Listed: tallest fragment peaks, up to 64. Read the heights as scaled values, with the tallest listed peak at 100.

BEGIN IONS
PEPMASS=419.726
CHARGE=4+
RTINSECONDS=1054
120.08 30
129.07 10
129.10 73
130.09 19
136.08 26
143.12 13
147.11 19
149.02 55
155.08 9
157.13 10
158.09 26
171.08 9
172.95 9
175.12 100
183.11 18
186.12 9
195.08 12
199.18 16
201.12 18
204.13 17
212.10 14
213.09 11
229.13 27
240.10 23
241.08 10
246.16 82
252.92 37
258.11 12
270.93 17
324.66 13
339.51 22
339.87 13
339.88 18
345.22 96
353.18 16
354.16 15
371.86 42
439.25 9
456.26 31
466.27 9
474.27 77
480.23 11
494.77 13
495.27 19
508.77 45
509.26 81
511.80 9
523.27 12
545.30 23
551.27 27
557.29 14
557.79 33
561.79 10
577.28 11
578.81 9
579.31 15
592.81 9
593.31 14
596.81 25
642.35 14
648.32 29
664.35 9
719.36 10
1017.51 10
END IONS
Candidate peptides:
#1 QELIAHRGEPAEVAR, probability 99%
Modifications: none | Molecular formula: C71H118N24O23 | Calculated mass: 1674.8802 Da | Explained intensity: 52% | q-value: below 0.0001 | Protein match: PPM-type phosphatase domain-containing protein (PTTT1_LOCUS54540, A0A8J9T827) | Precursor neutral mass: 1674.875 Da | Residues the ladder does not order: Q1-E2, A5-E9
Fragment annotation: [(158.09, "y1-NH3"), (175.12, "y1"), (229.13, "y2-NH3"), (240.10, "b2-H2O"), (241.08, "b2-NH3"), (246.16, "y2"), (258.11, "b2"), (345.22, "y3"), (353.18, "b3-H2O"), (354.16, "b3-NH3"), (456.26, "y4-H2O"), (466.27, "b4-H2O"), (474.27, "y4"), (480.23, "internal HRGE"), (508.77, "b9-H2O^2+"), (509.26, "b9-NH3^2+"), (545.30, "y5"), (557.29, "b10-H2O^2+"), (557.79, "b10-NH3^2+"), (592.81, "b11-H2O^2+"), (593.31, "b11-NH3^2+"), (596.81, "y11^2+"), (642.35, "y6"), (1017.51, "b9-NH3")]

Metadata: The sample was prepared from Phaeodactylum tricornutum. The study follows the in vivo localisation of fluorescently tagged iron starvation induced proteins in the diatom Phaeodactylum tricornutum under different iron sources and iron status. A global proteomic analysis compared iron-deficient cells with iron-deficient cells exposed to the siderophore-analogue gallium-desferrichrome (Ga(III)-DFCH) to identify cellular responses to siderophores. enzyme=trypsin. Data acquired on Q Exactive Plus.